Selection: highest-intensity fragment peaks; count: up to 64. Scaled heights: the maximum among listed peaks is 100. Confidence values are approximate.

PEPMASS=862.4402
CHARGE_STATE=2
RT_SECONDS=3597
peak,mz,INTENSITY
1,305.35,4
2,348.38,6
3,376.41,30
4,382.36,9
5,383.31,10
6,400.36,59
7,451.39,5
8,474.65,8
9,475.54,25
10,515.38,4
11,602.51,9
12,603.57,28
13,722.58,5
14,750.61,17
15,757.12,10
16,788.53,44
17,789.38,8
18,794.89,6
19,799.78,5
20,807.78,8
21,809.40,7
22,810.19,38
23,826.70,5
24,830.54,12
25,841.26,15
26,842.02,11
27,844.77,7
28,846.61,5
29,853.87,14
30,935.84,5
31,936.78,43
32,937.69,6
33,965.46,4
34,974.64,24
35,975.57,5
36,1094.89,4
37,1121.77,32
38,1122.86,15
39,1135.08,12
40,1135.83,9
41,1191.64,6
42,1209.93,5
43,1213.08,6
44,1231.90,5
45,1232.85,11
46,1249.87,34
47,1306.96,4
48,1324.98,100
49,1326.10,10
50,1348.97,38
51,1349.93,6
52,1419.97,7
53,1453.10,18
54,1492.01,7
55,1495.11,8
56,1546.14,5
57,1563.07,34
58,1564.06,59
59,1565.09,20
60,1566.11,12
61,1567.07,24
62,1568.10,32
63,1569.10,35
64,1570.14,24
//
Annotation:
400.36 → y3+ +QPR
515.38 → y4+ +D
602.51 → y5+ +S
788.53 → y6+ +W
974.64 → y8+ +GE
1121.77 → y9+ +F
1249.87 → y10+ +Q
1348.97 → y11+ +V
376.41 → b1+ +[+304.2071]-A
475.54 → b2+ +V
603.57 → b3+ +Q
750.61 → b4+ +F
807.78 → b5+ +G
936.78 → b6+ +E
1209.93 → b8+ +WS
1324.98 → b9+ +D
1453.10 → b10+ +Q
382.36 → y3-H2O+
383.31 → y3-NH3+
1231.90 → y10-H2O+
1232.85 → y10-NH3+
1191.64 → b8-H2O+
1306.96 → b9-H2O+
348.38 → a1+
722.58 → a4+
1094.89 → a7+
853.87 → prec-H2O++
789.38 → y6+ iso1
937.69 → b6+ iso1
975.57 → y8+ iso1
1326.10 → b9+ iso1
1349.93 → y11+ iso1
Suggested sequence: [+304.2071]-AVQFGEWSDQPR - confident, 99%
Mods: a TMTpro tag on the N-terminus | Chemical formula: C71[13C]7H115N19[15N]2O23 | Calculated mass: 1722.8650 Da | Protein match: Lysine-specific demethylase 9 (RSBN1, Q5VWQ0) | Location: 603-614 | Stretches of unproven order: P11-R12

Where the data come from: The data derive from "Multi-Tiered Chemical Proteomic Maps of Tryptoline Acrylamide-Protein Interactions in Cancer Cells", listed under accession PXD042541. In terms of species, the sample is from Homo sapiens. Sample details: strain: Ramos; material: cells. Proteins were subjected to digestion with trypsin. Fragmentation technique: CID. MS2 resolution: low (0.5 m/z tolerance).